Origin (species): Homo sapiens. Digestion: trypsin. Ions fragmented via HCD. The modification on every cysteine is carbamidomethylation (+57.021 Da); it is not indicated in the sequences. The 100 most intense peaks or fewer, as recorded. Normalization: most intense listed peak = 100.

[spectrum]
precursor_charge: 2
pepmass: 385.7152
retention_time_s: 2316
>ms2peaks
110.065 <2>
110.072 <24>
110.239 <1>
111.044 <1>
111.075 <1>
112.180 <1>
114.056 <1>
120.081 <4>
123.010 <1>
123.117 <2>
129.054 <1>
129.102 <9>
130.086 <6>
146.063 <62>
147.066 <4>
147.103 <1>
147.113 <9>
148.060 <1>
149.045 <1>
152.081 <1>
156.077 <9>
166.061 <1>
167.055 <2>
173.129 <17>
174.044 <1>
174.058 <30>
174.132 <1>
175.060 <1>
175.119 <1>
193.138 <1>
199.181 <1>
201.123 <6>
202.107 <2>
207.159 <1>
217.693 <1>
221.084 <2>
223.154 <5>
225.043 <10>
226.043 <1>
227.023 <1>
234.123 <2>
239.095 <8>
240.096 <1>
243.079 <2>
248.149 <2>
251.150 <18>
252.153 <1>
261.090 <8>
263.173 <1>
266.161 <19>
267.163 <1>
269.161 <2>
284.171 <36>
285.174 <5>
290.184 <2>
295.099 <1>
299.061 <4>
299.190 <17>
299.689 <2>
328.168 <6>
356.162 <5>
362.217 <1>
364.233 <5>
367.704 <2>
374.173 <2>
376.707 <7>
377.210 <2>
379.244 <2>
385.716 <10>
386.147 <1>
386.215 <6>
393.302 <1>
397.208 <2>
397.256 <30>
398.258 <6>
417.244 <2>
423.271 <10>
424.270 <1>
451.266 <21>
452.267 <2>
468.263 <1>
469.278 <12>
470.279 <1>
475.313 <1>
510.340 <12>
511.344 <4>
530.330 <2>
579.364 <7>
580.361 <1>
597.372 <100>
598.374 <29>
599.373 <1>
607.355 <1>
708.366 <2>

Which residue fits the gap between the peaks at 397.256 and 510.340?
Peak-to-peak difference 113.084; matches leucine or isoleucine (L/I), residue mass 113.084.

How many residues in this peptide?
The peptide has 6 residues.

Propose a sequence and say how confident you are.
[+42.0106]-MSLLHK (98%)

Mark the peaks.
| m/z | ion |
|---|---|
| 110.072 | imm. H |
| 111.075 | imm. H isotope |
| 129.102 | y1-H2O |
| 130.086 | y1-NH3 |
| 146.063 | a1 |
| 147.066 | a1 isotope |
| 147.113 | y1 |
| 173.129 | int SL-CO |
| 174.058 | b1 |
| 174.132 | int SL-CO isotope |
| 175.060 | b1 isotope |
| 201.123 | int SL |
| 223.154 | int LH-CO |
| 243.079 | b2-H2O |
| 251.150 | int LH |
| 252.153 | int LH isotope |
| 261.090 | b2 |
| 266.161 | y2-H2O |
| 267.163 | y2-H2O isotope |
| 284.171 | y2 |
| 285.174 | y2 isotope |
| 290.184 | y5-H2O++ |
| 299.190 | y5++ |
| 299.689 | y5++ isotope |
| 356.162 | b3-H2O |
| 364.233 | int LLH |
| 374.173 | b3 |
| 376.707 | precursor-H2O++ |
| 377.210 | precursor-H2O++ isotope |
| 379.244 | y3-H2O |
| 385.716 | precursor++ |
| 386.215 | precursor++ isotope |
| 397.256 | y3 |
| 398.258 | y3 isotope |
| 451.266 | int SLLH |
| 452.267 | int SLLH isotope |
| 510.340 | y4 |
| 511.344 | y4 isotope |
| 579.364 | y5-H2O |
| 597.372 | y5 |
| 598.374 | y5 isotope |
| 599.373 | y5 2nd isotope |